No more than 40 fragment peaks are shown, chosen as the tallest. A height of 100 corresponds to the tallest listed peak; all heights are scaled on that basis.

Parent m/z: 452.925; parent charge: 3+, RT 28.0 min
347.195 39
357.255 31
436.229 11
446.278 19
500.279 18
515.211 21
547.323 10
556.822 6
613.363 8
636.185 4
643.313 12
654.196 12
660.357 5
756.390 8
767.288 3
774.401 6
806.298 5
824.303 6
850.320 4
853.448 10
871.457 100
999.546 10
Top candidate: MLIKPNSTDPLK
P(correct): 99%
Other contenders: none close
Modified residues: none | Molecular formula: C60H105N15O18S | Calculated mass: 1355.7483 Da | Bonds covered: 7 of 11 | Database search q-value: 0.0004
Ion assignments:
mz,ion
357.255,y3
660.357,y6
774.401,y7
871.457,y8
436.229,y8++
999.546,y9
500.279,y9++
556.822,y10++
613.363,y11++
756.390,y7-H2O
853.448,y8-H2O
515.211,internal-PNSTD

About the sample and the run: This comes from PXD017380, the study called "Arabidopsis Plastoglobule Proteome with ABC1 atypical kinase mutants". The sample material stems from Arabidopsis thaliana. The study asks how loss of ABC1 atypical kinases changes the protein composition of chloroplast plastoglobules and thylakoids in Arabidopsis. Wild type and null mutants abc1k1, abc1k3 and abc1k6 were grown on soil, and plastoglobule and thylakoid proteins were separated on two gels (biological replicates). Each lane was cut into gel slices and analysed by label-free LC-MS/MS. The sample: strain: Col-0; time: 2.5 weeks growth; medium: soil, 16 hour photoperiod. The proteins had been digested by trypsin. Mass spectrometer: Q Exactive.